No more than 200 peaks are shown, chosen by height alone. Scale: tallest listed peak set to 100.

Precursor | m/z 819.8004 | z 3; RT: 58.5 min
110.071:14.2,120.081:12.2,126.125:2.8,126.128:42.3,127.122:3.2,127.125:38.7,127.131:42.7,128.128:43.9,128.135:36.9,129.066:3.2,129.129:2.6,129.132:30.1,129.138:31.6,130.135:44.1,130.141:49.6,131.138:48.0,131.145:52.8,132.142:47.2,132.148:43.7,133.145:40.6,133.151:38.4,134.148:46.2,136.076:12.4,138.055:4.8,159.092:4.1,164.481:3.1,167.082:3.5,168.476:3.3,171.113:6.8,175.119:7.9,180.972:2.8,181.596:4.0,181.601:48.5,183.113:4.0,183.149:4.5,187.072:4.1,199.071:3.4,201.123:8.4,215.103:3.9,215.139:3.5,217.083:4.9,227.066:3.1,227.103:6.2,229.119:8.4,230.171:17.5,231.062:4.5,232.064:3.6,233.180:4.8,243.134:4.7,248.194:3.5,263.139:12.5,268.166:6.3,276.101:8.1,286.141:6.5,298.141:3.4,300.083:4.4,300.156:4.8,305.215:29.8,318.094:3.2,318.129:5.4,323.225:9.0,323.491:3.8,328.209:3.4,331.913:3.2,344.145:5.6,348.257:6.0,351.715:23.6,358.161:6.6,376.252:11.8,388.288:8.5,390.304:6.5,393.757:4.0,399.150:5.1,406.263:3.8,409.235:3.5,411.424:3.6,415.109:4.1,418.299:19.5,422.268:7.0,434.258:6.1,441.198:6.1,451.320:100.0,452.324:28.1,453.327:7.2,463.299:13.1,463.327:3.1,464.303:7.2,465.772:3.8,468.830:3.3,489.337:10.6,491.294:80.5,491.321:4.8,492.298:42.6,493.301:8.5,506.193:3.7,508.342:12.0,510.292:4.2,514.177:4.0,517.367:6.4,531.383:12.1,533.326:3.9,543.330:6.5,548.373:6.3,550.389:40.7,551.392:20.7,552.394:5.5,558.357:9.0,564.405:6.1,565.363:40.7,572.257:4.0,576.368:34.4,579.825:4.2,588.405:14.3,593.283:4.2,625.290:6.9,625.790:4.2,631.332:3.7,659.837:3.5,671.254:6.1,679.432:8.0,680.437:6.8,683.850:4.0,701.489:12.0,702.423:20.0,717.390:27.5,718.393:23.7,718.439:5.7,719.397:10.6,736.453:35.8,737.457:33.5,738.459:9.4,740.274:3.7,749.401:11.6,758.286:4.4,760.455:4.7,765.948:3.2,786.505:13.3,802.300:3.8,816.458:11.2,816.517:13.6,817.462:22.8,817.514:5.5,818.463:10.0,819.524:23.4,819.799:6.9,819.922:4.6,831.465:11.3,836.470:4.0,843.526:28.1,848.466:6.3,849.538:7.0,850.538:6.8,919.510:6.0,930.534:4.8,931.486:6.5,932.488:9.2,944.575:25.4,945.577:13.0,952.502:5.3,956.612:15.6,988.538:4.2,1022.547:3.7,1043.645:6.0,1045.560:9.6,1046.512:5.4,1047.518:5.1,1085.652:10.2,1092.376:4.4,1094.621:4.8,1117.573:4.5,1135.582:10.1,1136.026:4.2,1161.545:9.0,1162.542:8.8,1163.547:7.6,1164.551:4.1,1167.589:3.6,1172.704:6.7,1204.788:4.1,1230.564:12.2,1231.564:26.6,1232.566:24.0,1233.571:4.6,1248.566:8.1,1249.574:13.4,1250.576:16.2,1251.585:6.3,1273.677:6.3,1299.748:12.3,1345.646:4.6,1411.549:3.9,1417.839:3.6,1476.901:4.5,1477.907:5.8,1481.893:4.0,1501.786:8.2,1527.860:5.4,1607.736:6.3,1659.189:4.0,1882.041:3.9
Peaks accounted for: immonium H at 110.071, reporter ion at 126.125, reporter ion at 126.128, reporter ion at 127.122, reporter ion at 127.125, reporter ion at 127.131, reporter ion at 128.128, reporter ion at 128.135, reporter ion at 129.129, reporter ion at 129.132, reporter ion at 129.138, reporter ion at 130.135, reporter ion at 130.141, reporter ion at 131.138, reporter ion at 131.145, reporter ion at 132.142, reporter ion at 132.148, reporter ion at 133.145, reporter ion at 133.151, reporter ion at 134.148, internal-PLG at 268.166, internal-GIE at 300.156, intact tag at 305.215, internal-EVD at 344.145, a1 at 348.257, y4(2+) at 351.715, b1 at 376.252, y1 at 451.320, y1 M+1 at 452.324, y1 M+2 at 453.327, y6(2+) at 465.772, b2 at 489.337, y2-NH3 at 491.321, y2 at 508.342, internal-PLGIE at 510.292, a3 at 548.373, b3-H2O at 558.357, y3 at 565.363, b3 at 576.368, y8(2+) at 579.825, y4 at 702.423, b5 at 786.505, p(3+) at 819.799, y5 at 831.465, b6 at 843.526, y6 at 930.534, b7 at 956.612, y7 at 1045.560, b8 at 1085.652, y9 at 1273.677, b10 at 1299.748, y11 at 1501.786, b12 at 1527.860, y15 at 1882.041
Leading candidate: (tmtpro)-ALSPLGIEVDIDVEHGGK(tmtpro) 99%
Monoisotopic mass: 2456.3772 Da
Precursor mass error: +0.9 ppm
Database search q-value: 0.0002
Source protein: Sequestosome-1 (Sqstm1, Q64337)

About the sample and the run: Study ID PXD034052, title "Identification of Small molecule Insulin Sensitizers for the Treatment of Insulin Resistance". The sample was sourced from Mus musculus. Experimental condition: multiplex: pooled TMTpro-16plex channels of mixed experimental conditions. Protease: trypsin. Data were collected with HCD fragmentation on Orbitrap Eclipse.